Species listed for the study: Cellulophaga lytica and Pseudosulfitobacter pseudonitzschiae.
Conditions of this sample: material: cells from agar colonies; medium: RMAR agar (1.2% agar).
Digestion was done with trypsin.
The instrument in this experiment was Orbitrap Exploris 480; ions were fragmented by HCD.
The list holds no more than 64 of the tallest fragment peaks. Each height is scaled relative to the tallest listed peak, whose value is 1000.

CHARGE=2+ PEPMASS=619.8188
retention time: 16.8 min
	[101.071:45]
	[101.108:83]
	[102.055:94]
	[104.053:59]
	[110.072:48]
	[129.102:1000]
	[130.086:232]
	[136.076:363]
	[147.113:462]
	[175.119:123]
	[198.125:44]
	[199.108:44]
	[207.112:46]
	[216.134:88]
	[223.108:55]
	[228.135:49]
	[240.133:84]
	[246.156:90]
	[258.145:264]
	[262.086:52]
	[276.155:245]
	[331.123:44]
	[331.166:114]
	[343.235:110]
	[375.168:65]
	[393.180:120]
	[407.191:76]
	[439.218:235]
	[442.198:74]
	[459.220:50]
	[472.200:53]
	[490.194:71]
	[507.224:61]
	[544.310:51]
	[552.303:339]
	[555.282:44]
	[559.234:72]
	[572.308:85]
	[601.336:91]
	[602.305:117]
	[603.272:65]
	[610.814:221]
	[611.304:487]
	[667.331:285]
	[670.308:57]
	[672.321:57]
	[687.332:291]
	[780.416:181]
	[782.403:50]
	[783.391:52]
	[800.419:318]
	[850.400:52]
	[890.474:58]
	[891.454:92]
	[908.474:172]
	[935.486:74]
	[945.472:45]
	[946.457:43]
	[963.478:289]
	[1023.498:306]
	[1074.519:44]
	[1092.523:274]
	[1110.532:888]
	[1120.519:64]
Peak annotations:
| m/z | ion |
|---|---|
| 147.113 | y1 +K |
| 276.155 | y2 +E |
| 439.218 | y3 +Y |
| 552.303 | y4 +L |
| 667.331 | y5 +D |
| 780.416 | y6 +I |
| 908.474 | y7 +Q |
| 1023.498 | y8 +D |
| 1110.532 | y9 +S |
| 216.134 | b2 +KS |
| 459.220 | b4 +DQ |
| 572.308 | b5 +I |
| 687.332 | b6 +D |
| 800.419 | b7 +L |
| 963.478 | b8 +Y |
| 1092.523 | b9 +E |
| 129.102 | y1-H2O |
| 130.086 | y1-NH3 |
| 258.145 | y2-H2O |
| 891.454 | y7-NH3 |
| 198.125 | b2-H2O |
| 199.108 | b2-NH3 |
| 442.198 | b4-NH3 |
| 555.282 | b5-NH3 |
| 670.308 | b6-NH3 |
| 782.403 | b7-H2O |
| 783.391 | b7-NH3 |
| 945.472 | b8-H2O |
| 946.457 | b8-NH3 |
| 1074.519 | b9-H2O |
| 101.108 | a1 |
| 544.310 | a5 |
| 935.486 | a8 |
| 610.814 | precursor-H2O++ |
| 611.304 | precursor-NH3++ |
| 331.123 | int SDQ |
| 101.071 | imm(Q) |
| 102.055 | imm(E) |
| 136.076 | imm(Y) |
Best candidate: KSDQIDLYEK (99%)
Modified residues: none | Chemical formula: C54H87N13O20 | Monoisotopic mass: 1237.6190 Da | Bond coverage: 9 of 9 | Protein: ParB-like partition protein (Celly_0248, F0RH45) | Position in protein: 206-215 | Organism: Cellulophaga lytica | Neutral mass: 1237.623 Da | Order not shown by the fragments: none